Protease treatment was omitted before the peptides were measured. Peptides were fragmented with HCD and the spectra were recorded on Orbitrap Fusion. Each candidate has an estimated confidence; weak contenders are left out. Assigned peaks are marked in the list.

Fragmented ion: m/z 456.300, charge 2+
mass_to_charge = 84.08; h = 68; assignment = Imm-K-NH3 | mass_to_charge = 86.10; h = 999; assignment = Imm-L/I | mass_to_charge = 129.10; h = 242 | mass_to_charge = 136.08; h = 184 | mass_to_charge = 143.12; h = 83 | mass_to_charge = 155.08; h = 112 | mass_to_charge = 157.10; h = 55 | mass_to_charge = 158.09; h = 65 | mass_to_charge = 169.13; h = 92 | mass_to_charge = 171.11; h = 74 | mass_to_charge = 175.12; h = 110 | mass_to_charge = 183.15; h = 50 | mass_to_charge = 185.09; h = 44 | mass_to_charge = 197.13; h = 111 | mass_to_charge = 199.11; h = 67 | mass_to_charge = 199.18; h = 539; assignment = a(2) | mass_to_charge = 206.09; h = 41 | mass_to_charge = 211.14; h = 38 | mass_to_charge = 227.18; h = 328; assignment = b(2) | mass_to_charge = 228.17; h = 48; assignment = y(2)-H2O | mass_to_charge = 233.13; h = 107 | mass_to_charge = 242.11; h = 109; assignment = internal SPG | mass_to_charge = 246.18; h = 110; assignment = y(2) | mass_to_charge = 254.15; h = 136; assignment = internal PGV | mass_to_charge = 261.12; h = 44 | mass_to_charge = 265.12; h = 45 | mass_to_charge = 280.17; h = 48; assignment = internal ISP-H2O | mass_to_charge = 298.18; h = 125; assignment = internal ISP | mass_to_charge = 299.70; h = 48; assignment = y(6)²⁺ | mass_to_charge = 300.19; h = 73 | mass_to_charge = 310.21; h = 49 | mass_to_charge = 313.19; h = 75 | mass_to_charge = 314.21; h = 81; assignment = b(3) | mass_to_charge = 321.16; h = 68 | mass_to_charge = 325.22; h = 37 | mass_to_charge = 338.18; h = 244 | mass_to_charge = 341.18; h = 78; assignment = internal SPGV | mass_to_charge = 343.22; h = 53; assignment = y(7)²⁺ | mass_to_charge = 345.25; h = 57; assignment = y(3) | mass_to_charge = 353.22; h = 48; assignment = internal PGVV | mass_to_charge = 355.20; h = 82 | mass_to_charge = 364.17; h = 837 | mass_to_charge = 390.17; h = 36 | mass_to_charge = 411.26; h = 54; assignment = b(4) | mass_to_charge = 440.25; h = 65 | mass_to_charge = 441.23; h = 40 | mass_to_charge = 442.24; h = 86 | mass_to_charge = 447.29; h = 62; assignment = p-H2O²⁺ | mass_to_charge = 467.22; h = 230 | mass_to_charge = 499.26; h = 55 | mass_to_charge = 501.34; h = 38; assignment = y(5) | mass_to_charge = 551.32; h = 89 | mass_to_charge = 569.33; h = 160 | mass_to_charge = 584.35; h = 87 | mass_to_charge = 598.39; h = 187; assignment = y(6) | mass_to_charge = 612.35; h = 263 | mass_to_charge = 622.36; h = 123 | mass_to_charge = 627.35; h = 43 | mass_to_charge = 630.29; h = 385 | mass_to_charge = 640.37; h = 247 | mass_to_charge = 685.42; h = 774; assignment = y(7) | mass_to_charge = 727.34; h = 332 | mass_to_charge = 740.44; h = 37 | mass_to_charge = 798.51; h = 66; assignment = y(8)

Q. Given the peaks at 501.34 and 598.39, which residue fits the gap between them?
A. A difference of 97.05 is observed; it matches proline (P), residue mass 97.05.

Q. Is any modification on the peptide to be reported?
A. The answer is no.

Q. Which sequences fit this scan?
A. IISPGVVKV (very high)

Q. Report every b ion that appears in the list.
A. b2, b3 and b4.

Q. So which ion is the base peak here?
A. Identity of m/z 86.10: Imm-L/I - the immonium ion of leucine or isoleucine.

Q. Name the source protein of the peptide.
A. Polypeptide N-acetylgalactosaminyltransferase 13 (GALNT13, Q8IUC8), residues 382 to 390.